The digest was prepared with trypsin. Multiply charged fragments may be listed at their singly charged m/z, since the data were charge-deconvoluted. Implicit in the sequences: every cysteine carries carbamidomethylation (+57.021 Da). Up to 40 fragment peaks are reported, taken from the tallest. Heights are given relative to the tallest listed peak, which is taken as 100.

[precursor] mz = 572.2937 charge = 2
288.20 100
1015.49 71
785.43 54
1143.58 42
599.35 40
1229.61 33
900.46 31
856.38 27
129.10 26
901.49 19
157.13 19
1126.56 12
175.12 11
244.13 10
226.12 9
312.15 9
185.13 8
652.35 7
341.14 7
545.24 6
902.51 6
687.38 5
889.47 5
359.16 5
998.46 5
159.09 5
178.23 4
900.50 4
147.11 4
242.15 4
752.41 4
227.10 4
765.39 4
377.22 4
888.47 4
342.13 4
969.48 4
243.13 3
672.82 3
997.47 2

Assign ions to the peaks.
175.12 y1
288.20 y2
599.35 y5
785.43 y6
900.46 y7
1015.49 y8
244.13 b2
359.16 b3
545.24 b4
856.38 b7
969.48 b8
997.47 y8-H2O
998.46 y8-NH3
226.12 b2-H2O
227.10 b2-NH3
341.14 b3-H2O
342.13 b3-NH3
1143.58 p
312.15 internal PVD
159.09 immonium W

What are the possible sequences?
KN(deam)DWPVDIR
Confidence in the match: very high, 99%
Lower-ranked matches: none in contention

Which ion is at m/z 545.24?
The identity of the m/z 545.24 peak is b4: the first 4 residues (KNDW), charge 1+.

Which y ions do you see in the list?
y1, y2, y5, y6, y7 and y8.